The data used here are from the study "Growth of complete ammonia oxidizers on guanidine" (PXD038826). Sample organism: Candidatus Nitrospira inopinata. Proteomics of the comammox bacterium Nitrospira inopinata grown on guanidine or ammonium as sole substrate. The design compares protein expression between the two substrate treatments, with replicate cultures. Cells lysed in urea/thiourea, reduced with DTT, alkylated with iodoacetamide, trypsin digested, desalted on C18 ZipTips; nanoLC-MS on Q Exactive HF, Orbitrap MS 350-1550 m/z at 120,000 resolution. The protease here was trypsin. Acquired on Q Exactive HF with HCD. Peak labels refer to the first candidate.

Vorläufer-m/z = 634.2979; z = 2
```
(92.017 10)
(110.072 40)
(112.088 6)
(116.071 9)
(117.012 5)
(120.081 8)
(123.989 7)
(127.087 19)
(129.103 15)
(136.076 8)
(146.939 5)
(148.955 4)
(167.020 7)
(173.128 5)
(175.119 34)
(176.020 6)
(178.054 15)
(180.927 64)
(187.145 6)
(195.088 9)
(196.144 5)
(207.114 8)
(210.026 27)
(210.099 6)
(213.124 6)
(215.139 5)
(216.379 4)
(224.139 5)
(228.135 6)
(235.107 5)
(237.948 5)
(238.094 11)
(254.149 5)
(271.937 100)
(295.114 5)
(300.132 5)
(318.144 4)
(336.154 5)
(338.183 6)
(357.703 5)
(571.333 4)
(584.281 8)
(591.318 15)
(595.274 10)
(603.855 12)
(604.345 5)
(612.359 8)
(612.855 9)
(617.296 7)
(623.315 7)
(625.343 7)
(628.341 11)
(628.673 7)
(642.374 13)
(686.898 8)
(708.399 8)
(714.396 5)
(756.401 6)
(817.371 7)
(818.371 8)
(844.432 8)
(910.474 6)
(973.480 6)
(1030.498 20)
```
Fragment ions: {"y1": 175.119, "y4": 571.333, "y5": 642.374, "y7": 844.432, "y8": 973.480, "y9": 1030.498, "y10^2": 584.281, "b2": 238.094, "b3": 295.114, "y5-NH3": 625.343, "a2": 210.099, "H immonium": 110.072, "R-NH3 immonium": 112.088}
Top candidate: (carb)-GHGESDAPLWR
Assignment confidence: 85%
Alternatives: something else [15%]
Mods: carbamylation on the N-terminus
Theoretical neutral mass: 1266.5741 Da
Precursor error: +5.6 ppm
Explained intensity: 23%
Bonds covered: 7 of 10
From protein: Putative 3-oxoadipate enol-lactonase (NITINOP_0973, A0A0S4KNC6)
Protein's organism: Candidatus Nitrospira